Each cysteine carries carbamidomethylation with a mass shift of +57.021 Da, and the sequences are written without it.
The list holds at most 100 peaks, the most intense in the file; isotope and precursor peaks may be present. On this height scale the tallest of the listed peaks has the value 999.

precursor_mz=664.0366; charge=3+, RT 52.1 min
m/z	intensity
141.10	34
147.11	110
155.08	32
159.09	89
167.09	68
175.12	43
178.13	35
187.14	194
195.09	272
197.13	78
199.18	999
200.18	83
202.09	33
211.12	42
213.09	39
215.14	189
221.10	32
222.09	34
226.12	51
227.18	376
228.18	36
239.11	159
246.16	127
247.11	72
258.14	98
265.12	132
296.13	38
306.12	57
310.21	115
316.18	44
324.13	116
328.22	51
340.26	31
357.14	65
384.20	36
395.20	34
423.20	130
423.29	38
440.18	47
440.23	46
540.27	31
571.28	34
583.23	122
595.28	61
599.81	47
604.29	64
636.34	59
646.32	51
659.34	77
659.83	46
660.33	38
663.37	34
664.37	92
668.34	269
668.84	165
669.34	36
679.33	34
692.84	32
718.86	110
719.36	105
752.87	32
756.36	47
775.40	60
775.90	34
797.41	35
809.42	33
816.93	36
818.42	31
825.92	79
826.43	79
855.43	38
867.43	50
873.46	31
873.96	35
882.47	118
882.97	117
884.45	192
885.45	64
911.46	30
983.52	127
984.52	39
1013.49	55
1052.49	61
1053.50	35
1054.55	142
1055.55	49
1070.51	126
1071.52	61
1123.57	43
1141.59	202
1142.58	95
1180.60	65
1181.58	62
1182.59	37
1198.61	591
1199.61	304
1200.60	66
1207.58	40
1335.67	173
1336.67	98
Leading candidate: LILTLTHGSAVSTRTYEK (prob. 0.99)
Mods: none
Error: -0.8 ppm
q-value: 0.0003
Observed mass: 1989.088 Da
Explained peaks: 147.11 -> y1 | 167.09 -> internal-HG-CO | 187.14 -> internal-LT-CO | 195.09 -> internal-HG | 197.13 -> internal-LT-H2O | 199.18 -> a2 | 200.18 -> a2 iso1 | 211.12 -> internal-TH-CO | 215.14 -> internal-LT | 221.10 -> internal-TH-H2O | 227.18 -> b2 | 228.18 -> b2 iso1 | 239.11 -> internal-TH | 247.11 -> internal-TY-H2O | 258.14 -> y2-H2O | 265.12 -> internal-TY | 296.13 -> internal-THG | 310.21 -> internal-ILT-H2O | 316.18 -> internal-TLT | 328.22 -> internal-ILT | 340.26 -> b3 | 423.29 -> b4-H2O | 599.81 -> y11^2 | 659.34 -> y12-H2O^2 | 659.83 -> y12-H2O^2 iso1 | 660.33 -> y12-H2O^2 iso2 | 668.34 -> y12^2 | 668.84 -> y12^2 iso1 | 669.34 -> y12^2 iso2 | 718.86 -> y13^2 | 719.36 -> y13^2 iso1 | 775.40 -> y14^2 | 775.90 -> y14^2 iso1 | 797.41 -> y6 | 816.93 -> y15-H2O^2 | 825.92 -> y15^2 | 826.43 -> y15^2 iso1 | 867.43 -> y7-NH3 | 873.46 -> y16-H2O^2 | 873.96 -> y16-H2O^2 iso1 | 882.47 -> y16^2 | 882.97 -> y16^2 iso1 | 884.45 -> y7 | 885.45 -> y7 iso1 | 983.52 -> y8 | 984.52 -> y8 iso1 | 1054.55 -> y9 | 1055.55 -> y9 iso1 | 1123.57 -> y10-H2O | 1141.59 -> y10 | 1142.58 -> y10 iso1 | 1180.60 -> y11-H2O | 1181.58 -> y11-NH3 | 1182.59 -> y11-NH3 iso1 | 1198.61 -> y11 | 1199.61 -> y11 iso1 | 1200.60 -> y11 iso2 | 1335.67 -> y12 | 1336.67 -> y12 iso1

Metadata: This one is from Equus caballus. Proteolysis: trypsin. How were the ions fragmented? By HCD.